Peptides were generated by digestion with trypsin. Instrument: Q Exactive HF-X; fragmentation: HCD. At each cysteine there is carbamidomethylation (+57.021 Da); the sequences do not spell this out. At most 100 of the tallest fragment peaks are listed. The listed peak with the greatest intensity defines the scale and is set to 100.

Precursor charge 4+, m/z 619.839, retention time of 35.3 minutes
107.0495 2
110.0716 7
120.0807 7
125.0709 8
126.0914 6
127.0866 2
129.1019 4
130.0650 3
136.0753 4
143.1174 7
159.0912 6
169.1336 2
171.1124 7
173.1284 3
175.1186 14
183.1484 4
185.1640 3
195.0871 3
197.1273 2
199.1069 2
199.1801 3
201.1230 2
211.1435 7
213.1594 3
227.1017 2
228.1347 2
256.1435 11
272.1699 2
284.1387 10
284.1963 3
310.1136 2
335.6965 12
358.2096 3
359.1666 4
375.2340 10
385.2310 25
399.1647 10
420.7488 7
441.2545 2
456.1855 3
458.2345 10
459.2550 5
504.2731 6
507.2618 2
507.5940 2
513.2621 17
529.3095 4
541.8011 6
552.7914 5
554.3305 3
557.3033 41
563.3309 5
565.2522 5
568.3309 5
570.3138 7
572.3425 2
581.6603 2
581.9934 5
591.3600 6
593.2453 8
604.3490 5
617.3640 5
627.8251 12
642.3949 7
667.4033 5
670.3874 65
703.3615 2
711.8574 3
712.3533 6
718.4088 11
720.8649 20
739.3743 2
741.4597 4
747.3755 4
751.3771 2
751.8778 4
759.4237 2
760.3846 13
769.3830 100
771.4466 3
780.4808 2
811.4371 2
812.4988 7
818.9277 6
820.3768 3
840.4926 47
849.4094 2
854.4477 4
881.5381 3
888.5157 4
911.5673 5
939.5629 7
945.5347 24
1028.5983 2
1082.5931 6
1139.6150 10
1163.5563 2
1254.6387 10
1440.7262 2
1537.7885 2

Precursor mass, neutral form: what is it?
Evaluating 4 × (m/z − 1.00728) gives 2475.327 Da.

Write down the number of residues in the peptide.
It has 22 residues.

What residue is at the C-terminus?
Arginine [R].

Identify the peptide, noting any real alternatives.
RSDVVIVAVPWDGHGK[Acetyl]TLESLR (confident)

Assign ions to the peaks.
110.0716 is immonium H, 126.0914 is immonium K(ac)-NH3, 143.1174 is immonium K(ac), 159.0912 is immonium W, 169.1336 is VP-CO internal, 171.1124 is VA internal, 173.1284 is SL-CO internal, 175.1186 is y1, 185.1640 is VI-CO internal, 195.0871 is GH internal, 197.1273 is VP internal, 201.1230 is SL internal, 213.1594 is VI internal, 228.1347 is GK[Acetyl] internal, 256.1435 is PW-CO internal, 284.1387 is PW internal, 284.1963 is IVA internal, 310.1136 is DGH internal, 335.6965 is b6^2, 358.2096 is y3-NH3, 359.1666 is b3, 375.2340 is y3, 385.2310 is b7^2, 399.1647 is PWD internal, 420.7488 is b8^2, 456.1855 is PWDG internal, 458.2345 is b4, 504.2731 is y4, 513.2621 is y13^3, 529.3095 is a5, 541.8011 is y9^2, 557.3033 is b5, 570.3138 is y10^2, 593.2453 is PWDGH internal, 617.3640 is y5, 627.8251 is y11^2, 642.3949 is a6, 670.3874 is b6, 711.8574 is y12-H2O^2, 712.3533 is y12-NH3^2, 718.4088 is y6, 720.8649 is y12^2, 760.3846 is y13-H2O^2, 769.3830 is y13^2, 812.4988 is a8, 818.9277 is y14^2, 840.4926 is b8, 854.4477 is y15^2, 888.5157 is y7, 911.5673 is a9, 939.5629 is b9, 945.5347 is y8, 1082.5931 is y9, 1139.6150 is y10, 1254.6387 is y11, 1440.7262 is y12

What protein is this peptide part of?
Oxidoreductase (SCO2262, Q9RKR6), residues 87 to 108.

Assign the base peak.
That's y13^2 at m/z 769.3830, in other words the last 13 residues (PWDGHGKTLESLR), charge 2+.

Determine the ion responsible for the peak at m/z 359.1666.
m/z 359.1666, ion b3, the first 3 residues (RSD), charge 1+.